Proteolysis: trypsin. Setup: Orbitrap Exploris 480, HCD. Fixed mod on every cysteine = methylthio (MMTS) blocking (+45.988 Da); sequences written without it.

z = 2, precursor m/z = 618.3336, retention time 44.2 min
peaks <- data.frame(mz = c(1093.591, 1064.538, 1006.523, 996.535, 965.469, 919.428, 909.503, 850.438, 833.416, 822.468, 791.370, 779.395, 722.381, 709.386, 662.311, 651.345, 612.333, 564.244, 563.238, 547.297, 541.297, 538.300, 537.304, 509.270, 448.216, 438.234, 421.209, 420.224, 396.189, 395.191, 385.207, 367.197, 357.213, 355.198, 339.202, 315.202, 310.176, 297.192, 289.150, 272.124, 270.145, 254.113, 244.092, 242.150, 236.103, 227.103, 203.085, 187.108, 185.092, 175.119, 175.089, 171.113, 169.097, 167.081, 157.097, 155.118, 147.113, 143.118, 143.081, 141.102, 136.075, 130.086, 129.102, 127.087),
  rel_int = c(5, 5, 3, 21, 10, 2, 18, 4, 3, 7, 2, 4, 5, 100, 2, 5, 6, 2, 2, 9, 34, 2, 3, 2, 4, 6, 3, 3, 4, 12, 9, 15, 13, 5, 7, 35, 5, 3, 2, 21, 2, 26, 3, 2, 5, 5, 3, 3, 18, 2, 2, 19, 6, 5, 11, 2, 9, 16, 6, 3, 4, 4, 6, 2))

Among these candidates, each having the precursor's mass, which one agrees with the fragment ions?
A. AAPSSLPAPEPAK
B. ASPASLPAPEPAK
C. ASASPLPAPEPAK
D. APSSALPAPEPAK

The peptide is AAPSSLPAPEPAK (A). Counting the matched b and y ions gives 12 for A, 8 for B, 7 for C and 8 for D.

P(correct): 99%
Fragment annotation: 129.102 (y1-H2O) | 130.086 (y1-NH3) | 141.102 (internal-AP-CO) | 143.081 (b2) | 147.113 (y1) | 157.097 (internal-PS-CO) | 167.081 (internal-PS-H2O) | 169.097 (internal-AP) | 185.092 (internal-PS) | 227.103 (internal-PE) | 254.113 (internal-PSS-H2O) | 272.124 (internal-PSS) | 297.192 (y3-H2O) | 315.202 (y3) | 355.198 (y7^2+) | 395.191 (internal-PAPE) | 396.189 (b5-H2O) | 509.270 (b6-H2O) | 541.297 (y5) | 547.297 (y11^2+) | 612.333 (y6) | 709.386 (y7) | 822.468 (y8) | 909.503 (y9) | 996.535 (y10) | 1093.591 (y11)
Apparently also in the isolation window: VAVDQANVQYK/2 at m/z 617.82, with 171.113 (b2) | 310.176 (y2) | 385.207 (b4) | 438.234 (y3) | 537.304 (y4) | 651.345 (y5) | 722.381 (y6) | 850.438 (y7) | 965.469 (y8) | 1064.538 (y9)